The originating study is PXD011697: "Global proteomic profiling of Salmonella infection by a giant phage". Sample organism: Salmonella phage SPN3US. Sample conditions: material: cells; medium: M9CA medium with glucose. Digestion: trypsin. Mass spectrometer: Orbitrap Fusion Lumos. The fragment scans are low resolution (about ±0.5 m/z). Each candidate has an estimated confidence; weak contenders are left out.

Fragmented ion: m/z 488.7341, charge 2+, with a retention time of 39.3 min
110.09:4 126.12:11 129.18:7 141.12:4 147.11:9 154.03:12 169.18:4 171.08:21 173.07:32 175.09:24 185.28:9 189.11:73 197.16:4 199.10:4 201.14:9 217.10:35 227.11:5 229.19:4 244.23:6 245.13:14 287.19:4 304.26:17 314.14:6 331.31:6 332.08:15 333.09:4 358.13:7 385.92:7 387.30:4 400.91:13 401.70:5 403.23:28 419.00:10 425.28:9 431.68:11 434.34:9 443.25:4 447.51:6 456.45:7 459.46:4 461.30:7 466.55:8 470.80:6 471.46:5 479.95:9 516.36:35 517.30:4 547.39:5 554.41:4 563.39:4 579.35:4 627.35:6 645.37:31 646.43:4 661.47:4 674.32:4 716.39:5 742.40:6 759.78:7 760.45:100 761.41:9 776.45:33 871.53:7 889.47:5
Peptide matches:
  SEDELVER [99%]
Modified residues: none; Theoretical neutral mass: 975.4509 Da; Precursor mass error: +2.8 ppm; Intensity explained: 55%; Bond coverage: 7 of 7; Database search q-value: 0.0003; Neutral mass: 975.454 Da
Peak identities: y1 +R = 175.09, y2 +E = 304.26, y3 +V = 403.23, y4 +L = 516.36, y5 +E = 645.37, y6 +D = 760.45, y7 +E = 889.47, b2 +SE = 217.10, b3 +D = 332.08, b4 +E = 461.30, y2-NH3 = 287.19, y5-H2O = 627.35, y6-H2O = 742.40, b2-H2O = 199.10, b3-H2O = 314.14, b4-H2O = 443.25, a2 = 189.11, p-H2O++ = 479.95, y4 isotope = 517.30, y5 isotope = 646.43, y6 isotope = 761.41